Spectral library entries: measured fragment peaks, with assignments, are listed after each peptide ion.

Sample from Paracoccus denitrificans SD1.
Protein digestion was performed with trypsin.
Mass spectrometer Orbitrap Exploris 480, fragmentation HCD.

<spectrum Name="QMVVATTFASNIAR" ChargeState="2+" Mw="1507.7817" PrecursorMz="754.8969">
<mass_to_charge>108.947 110.072 115.087 116.840 127.848 143.082 167.081 171.113 171.149 175.119 184.108 185.165 199.144 213.160 214.100 231.116 232.111 242.096 243.079 246.155 260.106 271.140 299.170 314.152 341.164 342.147 359.174 370.209 412.236 413.222 430.208 440.233 441.216 458.243 473.285 511.271 512.255 560.315 571.315 628.343 631.352 678.326 696.342 715.370 736.887 737.387 745.891 768.060 768.389 778.419 828.455 879.467 882.449 980.515 984.550 1033.546 1034.521 1051.552 1083.053 1121.599 1132.602 1150.621 1222.644 1249.689</mass_to_charge>
<int>0.04 0.16 0.06 0.05 0.04 0.05 0.13 0.03 0.06 0.14 0.26 0.04 0.04 0.04 0.11 0.04 0.29 0.24 0.06 0.05 0.51 0.10 0.04 0.08 0.26 0.31 0.49 0.04 0.05 0.11 0.05 0.14 0.21 0.08 0.04 0.06 0.08 0.15 0.03 0.04 0.21 0.03 0.05 0.09 0.05 0.07 0.41 0.03 0.03 0.32 0.10 0.39 0.03 0.71 0.08 0.08 0.03 1.00 0.03 0.03 0.05 0.80 0.03 0.49</int>
<annotation>"" "" "" "" "" "" "" "internal-VA" "internal-VV-CO" "y1" "" "" "internal-VV" "" "" "internal-MV" "a2" "b2-H2O" "b2-NH3" "y2" "b2" "" "internal-NIA" "" "b3-H2O" "b3-NH3" "b3" "" "" "" "" "y8^2+" "b4-NH3" "b4" "y4" "b5-H2O" "b5-NH3" "y5" "" "" "y6" "" "" "" "" "" "p-H2O^2+" "" "" "y7" "" "y8" "" "y9" "" "y10-H2O" "y10-NH3" "y10" "" "" "y11-H2O" "y11" "" "y12"</annotation>
</spectrum>
Assignment confidence: secure, 99%